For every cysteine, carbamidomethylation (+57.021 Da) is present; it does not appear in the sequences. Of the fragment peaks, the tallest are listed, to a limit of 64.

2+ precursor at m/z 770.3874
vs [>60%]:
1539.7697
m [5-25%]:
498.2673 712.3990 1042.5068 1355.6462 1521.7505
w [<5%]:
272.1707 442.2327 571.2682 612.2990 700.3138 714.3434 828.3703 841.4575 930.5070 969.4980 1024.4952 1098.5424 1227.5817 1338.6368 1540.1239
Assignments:
  1539.7697 p
  498.2673 y4
  1355.6462 y10
  1042.5068 b8
  712.3990 y5
  1098.5424 y8
  1227.5817 y9
  700.3138 b6
  828.3703 b7
  969.4980 y7
  272.1707 y2
  442.2327 b4
  571.2682 b5
  1024.4952 b8-H2O
Rank 1: LAQEEEQK(hib)PEPR
How sure: fairly confident
Alternatives: n/a
Precursor mass error: +1.7 ppm; Intensity explained: 89%; Cleavages seen: 8 of 11; Protein: Sodium-dependent phosphate transport protein 2A (Slc34a1, Q60825); Location: 78-89; Species: Mus musculus; Residues the ladder does not order: L1-A2, P9-E10, P11-R12

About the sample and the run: Sample organism: Mus musculus. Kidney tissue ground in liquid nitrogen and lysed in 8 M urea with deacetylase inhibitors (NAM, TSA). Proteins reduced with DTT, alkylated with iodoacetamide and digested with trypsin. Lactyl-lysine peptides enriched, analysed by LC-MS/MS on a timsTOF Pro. The sample: material: kidney. Enzyme: trypsin. Tandem mass spectra were obtained on timsTOF Pro. The software merged each recognised isotope cluster into one peak at charge 1.